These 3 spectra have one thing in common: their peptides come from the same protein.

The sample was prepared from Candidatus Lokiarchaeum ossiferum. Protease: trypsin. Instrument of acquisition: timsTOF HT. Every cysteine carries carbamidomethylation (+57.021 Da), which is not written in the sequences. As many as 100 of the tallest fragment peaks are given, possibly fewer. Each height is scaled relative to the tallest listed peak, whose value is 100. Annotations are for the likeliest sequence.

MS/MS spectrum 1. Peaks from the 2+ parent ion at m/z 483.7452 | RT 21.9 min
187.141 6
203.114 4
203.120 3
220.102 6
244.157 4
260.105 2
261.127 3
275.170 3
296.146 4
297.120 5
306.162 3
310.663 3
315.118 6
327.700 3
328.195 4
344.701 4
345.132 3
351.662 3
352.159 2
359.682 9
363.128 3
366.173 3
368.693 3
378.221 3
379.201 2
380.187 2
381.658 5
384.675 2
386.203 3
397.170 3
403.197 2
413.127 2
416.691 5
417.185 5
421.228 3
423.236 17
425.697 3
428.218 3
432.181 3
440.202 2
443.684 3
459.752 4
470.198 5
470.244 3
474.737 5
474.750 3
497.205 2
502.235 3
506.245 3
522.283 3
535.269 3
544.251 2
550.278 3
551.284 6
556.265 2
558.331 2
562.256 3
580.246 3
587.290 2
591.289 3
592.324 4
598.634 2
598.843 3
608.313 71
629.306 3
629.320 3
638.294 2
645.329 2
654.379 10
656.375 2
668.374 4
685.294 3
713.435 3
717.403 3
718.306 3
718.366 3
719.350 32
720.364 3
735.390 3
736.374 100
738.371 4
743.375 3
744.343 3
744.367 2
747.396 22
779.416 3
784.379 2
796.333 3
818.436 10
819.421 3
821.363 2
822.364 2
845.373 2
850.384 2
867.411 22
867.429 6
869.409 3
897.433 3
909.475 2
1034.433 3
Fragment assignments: 203.12 [a2] | 260.11 [internal-MQ] | 296.15 [y5-NH3 2+] | 359.68 [y6-H2O 2+] | 368.69 [y6 2+] | 423.24 [y3] | 425.70 [y7-NH3 2+] | 474.74 [parent-H2O 2+] | 544.25 [b5] | 551.28 [y4] | 591.29 [y5-NH3] | 608.31 [y5] | 718.37 [y6-H2O] | 719.35 [y6-NH3] | 736.37 [y6] | 850.38 [y7-NH3] | 867.41 [y7]
Candidate peptides:
1. VMQGQTFR (confidence 99%)

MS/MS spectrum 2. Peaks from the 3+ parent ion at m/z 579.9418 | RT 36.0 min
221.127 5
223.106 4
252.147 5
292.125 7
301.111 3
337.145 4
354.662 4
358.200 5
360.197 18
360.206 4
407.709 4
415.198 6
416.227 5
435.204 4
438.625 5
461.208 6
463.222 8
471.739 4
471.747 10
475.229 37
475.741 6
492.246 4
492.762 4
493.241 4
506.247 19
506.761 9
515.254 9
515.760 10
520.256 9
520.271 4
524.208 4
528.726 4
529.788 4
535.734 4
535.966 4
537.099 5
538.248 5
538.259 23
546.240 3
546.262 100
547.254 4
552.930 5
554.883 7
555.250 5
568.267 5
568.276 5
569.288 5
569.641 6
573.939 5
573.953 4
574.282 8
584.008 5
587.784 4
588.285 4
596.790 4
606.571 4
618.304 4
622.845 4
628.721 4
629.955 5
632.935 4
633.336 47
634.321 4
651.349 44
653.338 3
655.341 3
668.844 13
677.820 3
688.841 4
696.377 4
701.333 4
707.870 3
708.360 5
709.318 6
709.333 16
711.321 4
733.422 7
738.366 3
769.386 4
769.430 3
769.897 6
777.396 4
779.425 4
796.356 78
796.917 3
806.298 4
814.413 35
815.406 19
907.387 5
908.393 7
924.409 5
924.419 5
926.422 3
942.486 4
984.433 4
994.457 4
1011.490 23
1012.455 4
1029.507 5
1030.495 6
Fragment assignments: 360.20 [y3] | 407.71 [b7 2+] | 463.22 [b8-NH3 2+] | 471.74 [b8 2+] | 475.23 [y4] | 492.25 [internal-IYQS] | 506.25 [b9-H2O 2+] | 515.25 [b9 2+] | 515.76 [b9 2+ 13C] | 520.26 [b5-H2O] | 535.73 [y9-NH3 2+] | 538.26 [b5] | 546.26 [y5] | 573.94 [parent-H2O 3+] | 587.78 [b10-H2O 2+] | 588.29 [b10-H2O 2+ 13C] | 596.79 [b10 2+] | 633.34 [b6-H2O] | 651.35 [b6] | 677.82 [y12-H2O 2+] | 709.33 [y6] | 796.36 [y7] | 814.41 [b7] | 907.39 [y8-NH3] | 924.42 [y8] | 942.49 [b8] | 1011.49 [b9-H2O] | 1012.46 [b9-NH3] | 1029.51 [b9]
Candidate peptides:
1. DIHATIYQSYADANR (confidence 99%)

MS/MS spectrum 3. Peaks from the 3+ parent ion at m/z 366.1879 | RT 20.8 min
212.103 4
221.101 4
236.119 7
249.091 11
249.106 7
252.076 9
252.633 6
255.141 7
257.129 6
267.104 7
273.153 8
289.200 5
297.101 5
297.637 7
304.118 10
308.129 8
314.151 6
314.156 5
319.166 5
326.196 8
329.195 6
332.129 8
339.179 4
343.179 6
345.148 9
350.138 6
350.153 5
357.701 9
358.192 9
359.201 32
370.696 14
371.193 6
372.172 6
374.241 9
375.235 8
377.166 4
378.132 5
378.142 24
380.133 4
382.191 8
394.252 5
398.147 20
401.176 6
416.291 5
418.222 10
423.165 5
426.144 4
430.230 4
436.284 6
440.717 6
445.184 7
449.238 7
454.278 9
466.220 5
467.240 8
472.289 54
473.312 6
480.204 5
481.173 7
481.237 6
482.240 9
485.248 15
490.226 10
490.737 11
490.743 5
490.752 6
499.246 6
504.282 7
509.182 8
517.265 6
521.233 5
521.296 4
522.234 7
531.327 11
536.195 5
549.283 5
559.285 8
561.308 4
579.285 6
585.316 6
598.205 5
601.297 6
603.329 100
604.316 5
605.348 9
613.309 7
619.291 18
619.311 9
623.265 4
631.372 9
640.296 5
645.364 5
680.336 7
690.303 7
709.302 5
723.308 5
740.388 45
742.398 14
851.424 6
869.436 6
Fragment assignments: 255.14 [y2-NH3] | 359.20 [y3] | 370.70 [y6 2+] | 382.19 [internal-HMI] | 398.15 [internal-EHM] | 454.28 [y4-H2O] | 472.29 [y4] | 490.74 [y8-NH3 2+] | 499.25 [y8 2+] | 585.32 [y5-H2O] | 603.33 [y5] | 740.39 [y6] | 851.42 [y7-H2O] | 869.44 [y7]
Candidate peptides:
1. VQEHMISPR (confidence 99%)

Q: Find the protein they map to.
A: DNA-directed RNA polymerase subunit Rpo1N (rpo1N, A0ABY6HPN1).

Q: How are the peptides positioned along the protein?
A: VMQGQTFR (412-419), VQEHMISPR (457-465), DIHATIYQSYADANR (648-662).

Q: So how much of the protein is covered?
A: 32/1026 residues (3%).